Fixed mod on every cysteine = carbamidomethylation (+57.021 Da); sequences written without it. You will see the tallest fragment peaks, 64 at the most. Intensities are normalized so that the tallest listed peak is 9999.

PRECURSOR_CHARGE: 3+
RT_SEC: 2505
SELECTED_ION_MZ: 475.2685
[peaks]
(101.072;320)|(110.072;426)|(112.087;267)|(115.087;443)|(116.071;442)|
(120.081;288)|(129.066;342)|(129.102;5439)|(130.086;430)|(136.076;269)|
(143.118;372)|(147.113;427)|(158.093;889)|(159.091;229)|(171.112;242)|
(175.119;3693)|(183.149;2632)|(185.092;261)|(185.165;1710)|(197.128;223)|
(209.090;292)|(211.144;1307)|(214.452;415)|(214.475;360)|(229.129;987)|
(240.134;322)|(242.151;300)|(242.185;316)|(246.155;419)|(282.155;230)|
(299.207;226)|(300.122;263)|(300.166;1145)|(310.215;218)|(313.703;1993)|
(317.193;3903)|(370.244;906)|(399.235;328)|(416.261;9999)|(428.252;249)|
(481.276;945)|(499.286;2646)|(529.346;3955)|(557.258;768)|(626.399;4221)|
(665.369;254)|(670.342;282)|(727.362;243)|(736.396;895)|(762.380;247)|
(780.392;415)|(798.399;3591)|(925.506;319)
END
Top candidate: AGLKEPSDPLVAAR (prob. 99%)
Modifications: none | Monoisotopic mass: 1422.7831 Da | Precursor mass error: +0.4 ppm | Matched intensity: 76% | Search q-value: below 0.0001 | Measured neutral mass: 1422.784 Da | Stretches of unproven order: A1-G2, P6-D8
Peaks accounted for: y4 (416.261); y6 (626.399); y5 (529.346); y3 (317.193); y1 (175.119); b8 (798.399); b5 (499.286); internal PL-28 (183.149); y6^2 (313.703); internal PL (211.144); y3-17 (300.166); y2-17 (229.129); b5-18 (481.276); b4 (370.244); y1-17 (158.093); y2 (246.155); b8-18 (780.392); internal GL-28 (143.118); b2 (129.066); y4-17 (399.235); a2 (101.072); y9 (925.506); internal LK (242.185); b3 (242.151); immonium R-17 (112.087); internal PS (185.092); internal GLKE (428.252); internal GL (171.112); internal GLK (299.207); internal PLV (310.215)

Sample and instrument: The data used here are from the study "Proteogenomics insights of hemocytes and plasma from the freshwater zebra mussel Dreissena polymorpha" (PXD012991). Organism(s): Dreissena polymorpha. Digestion of the proteins employed trypsin. Instrument for these spectra: Q Exactive.